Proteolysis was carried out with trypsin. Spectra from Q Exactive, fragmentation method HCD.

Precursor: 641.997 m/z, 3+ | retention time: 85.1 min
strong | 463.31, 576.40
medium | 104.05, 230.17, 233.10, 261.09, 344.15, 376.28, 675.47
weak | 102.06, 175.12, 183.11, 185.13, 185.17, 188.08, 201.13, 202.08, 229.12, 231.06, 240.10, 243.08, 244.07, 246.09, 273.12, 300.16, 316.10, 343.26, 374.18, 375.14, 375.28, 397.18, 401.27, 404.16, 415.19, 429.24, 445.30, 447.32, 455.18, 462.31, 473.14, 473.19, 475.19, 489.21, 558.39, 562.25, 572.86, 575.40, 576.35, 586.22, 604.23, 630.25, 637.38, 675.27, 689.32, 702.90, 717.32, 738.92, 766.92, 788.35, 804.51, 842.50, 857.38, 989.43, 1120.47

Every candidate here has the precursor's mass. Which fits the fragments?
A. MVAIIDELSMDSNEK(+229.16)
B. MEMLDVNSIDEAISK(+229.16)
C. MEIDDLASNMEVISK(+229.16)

Choice C (MEIDDLASNMEVISK(+229.16)). b and y ions with a match: 1 for A, 5 for B and 13 for C.

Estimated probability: 0.99
Peak labels: 102.06 = Imm-E, 104.05 = Imm-M, 183.11 = IS-H2O internal, 185.13 = LA internal, 201.13 = IS internal, 202.08 = SN internal, 229.12 = ID internal, 230.17 = tag ion, 231.06 = DD internal, 233.10 = a2+, 243.08 = b2-H2O+, 246.09 = NM internal, 261.09 = b2+, 273.12 = ASN internal, 300.16 = DLA internal, 344.15 = IDD internal, 374.18 = b3+, 375.14 = NME internal, 376.28 = y1+, 404.16 = ASNM internal, 415.19 = DDLA internal, 429.24 = EVIS internal, 445.30 = y2-H2O+, 463.31 = y2+, 473.19 = EIDD internal, 489.21 = b4+, 558.39 = y3-H2O+, 576.40 = y3+, 586.22 = b5-H2O+, 604.23 = b5+, 675.47 = y4+, 689.32 = a6+, 717.32 = b6+, 788.35 = b7+, 804.51 = y5+, 857.38 = b8-H2O+, 989.43 = b9+, 1120.47 = b10+